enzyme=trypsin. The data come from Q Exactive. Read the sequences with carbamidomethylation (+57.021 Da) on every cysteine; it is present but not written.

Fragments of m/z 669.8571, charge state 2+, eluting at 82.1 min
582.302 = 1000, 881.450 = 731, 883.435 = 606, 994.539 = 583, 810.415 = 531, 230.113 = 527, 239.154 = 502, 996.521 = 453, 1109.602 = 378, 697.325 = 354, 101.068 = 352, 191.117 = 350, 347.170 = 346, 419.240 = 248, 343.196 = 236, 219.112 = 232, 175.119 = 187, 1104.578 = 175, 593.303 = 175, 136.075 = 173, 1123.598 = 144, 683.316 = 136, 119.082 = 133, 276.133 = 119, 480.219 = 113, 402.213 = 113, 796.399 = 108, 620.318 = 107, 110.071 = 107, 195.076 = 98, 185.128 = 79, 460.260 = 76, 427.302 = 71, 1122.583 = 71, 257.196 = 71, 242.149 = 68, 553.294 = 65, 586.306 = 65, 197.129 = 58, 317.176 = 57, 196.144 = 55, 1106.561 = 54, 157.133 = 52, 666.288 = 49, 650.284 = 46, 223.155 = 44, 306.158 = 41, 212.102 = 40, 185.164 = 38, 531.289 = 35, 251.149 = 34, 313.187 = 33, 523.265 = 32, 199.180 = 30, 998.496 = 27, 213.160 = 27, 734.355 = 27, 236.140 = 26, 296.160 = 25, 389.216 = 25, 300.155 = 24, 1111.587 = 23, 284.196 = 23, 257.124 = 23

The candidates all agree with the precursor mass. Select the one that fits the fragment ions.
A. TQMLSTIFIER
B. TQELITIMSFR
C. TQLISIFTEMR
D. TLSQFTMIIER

Best fit: C
Ion types: b and y; matched: 3 for A, 3 for B, 9 for C and 1 for D.

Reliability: confident, 99%
Ions assigned: 175.119 y1, 306.158 y2, 683.316 y5, 796.399 y6, 883.435 y7, 996.521 y8, 1109.602 y9, 230.113 b2, 343.196 b3, 666.288 y5-NH3, 212.102 b2-H2O
Likely interfering peptide: AFQLALDYPFR [z=2] - 219.112 b2, 347.170 b3, 419.240 y3, 531.289 b5, 582.302 y4, 697.325 y5, 810.415 y6, 881.450 y7, 994.539 y8